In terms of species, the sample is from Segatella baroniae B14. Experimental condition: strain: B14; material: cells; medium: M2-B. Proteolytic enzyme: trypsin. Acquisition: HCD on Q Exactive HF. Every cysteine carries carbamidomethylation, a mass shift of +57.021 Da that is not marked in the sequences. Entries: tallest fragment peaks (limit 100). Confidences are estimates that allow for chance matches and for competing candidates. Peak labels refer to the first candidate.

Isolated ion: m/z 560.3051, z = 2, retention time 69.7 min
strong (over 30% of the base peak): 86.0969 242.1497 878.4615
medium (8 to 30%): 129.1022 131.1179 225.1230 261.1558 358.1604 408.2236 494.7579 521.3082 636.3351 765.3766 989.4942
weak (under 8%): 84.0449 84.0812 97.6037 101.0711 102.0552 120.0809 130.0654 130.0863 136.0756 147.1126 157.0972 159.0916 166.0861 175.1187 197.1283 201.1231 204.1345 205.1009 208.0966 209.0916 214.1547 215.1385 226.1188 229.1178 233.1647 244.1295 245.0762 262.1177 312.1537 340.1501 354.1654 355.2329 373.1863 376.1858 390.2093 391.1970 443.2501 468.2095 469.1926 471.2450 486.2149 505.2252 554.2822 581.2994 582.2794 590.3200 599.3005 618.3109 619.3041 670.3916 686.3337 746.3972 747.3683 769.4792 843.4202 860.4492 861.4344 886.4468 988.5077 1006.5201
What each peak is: 147.11 is y1 +K; 261.16 is y2 +N; 408.22 is y3 +F; 521.31 is y4 +I; 636.34 is y5 +D; 765.38 is y6 +E; 878.46 is y7 +L; 1006.52 is y8 +Q; 242.15 is b2 +IQ; 355.23 is b3 +L; 599.30 is b5 +ED; 129.10 is y1-H2O; 130.09 is y1-NH3; 244.13 is y2-NH3; 391.20 is y3-NH3; 619.30 is y5-NH3; 747.37 is y6-H2O; 860.45 is y7-H2O; 861.43 is y7-NH3; 988.51 is y8-H2O; 989.49 is y8-NH3; 494.76 is y8-H2O 2+; 225.12 is b2-NH3; 582.28 is b5-NH3; 214.15 is a2; 201.12 is internal DI-CO; 229.12 is internal DI; 245.08 is internal ED; 262.12 is internal FN; 340.15 is internal LED-H2O; 358.16 is internal LED; 376.19 is internal DIF; 471.25 is internal LEDI; 505.23 is internal EDIF; 84.04 is imm(E-H2O); 84.08 is imm(K-NH3); 86.10 is imm(L/I); 101.07 is imm(Q); 102.06 is imm(E); 120.08 is imm(F)
Assignment: IQLEDIFNK (0.99)
Elemental formula: C51H82N12O16; Precursor error: -1.4 ppm; Cleavages seen: 8 of 8; Protein: UPF0237 protein PBR_1954 (PBR_1954, D8DWC4); Residues: 78-86; Taxon: Segatella baroniae; Order not fixed by the main ion series: none